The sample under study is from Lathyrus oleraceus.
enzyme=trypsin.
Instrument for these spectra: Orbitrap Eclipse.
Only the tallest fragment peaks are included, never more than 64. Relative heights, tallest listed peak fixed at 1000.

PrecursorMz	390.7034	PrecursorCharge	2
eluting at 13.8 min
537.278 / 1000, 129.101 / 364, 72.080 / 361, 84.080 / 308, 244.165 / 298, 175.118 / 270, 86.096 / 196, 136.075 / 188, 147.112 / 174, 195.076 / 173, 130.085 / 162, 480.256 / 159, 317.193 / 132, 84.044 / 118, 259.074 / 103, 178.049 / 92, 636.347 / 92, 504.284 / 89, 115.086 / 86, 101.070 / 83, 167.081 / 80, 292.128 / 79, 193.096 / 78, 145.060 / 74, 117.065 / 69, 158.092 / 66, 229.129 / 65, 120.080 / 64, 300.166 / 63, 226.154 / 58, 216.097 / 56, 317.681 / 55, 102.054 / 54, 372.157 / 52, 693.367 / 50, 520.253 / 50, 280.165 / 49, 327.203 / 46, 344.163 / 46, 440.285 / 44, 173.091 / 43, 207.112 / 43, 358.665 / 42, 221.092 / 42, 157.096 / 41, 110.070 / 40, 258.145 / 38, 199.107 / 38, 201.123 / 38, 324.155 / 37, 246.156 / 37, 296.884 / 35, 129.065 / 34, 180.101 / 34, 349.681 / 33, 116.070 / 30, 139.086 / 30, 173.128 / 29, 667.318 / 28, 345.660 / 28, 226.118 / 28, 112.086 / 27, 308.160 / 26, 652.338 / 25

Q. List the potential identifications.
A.
* SGVGYAAR, firm, 99%

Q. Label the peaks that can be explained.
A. 537.28: y5 | 129.10: int. GV-CO | 72.08: immonium V | 175.12: y1 | 136.08: immonium Y | 480.26: y4 | 317.19: y3 | 636.35: y6 | 292.13: int. GYA | 193.10: int. GY-CO | 145.06: b2 | 117.07: a2 | 158.09: y1-NH3 | 229.13: y2-NH3 | 300.17: y3-NH3 | 693.37: y7 | 520.25: y5-NH3 | 221.09: int. GY | 157.10: int. GV | 246.16: y2 | 226.12: b3-H2O | 112.09: immonium R-NH3

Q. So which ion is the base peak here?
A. m/z 537.278 is y5: the last 5 residues (GYAAR), charge 1+.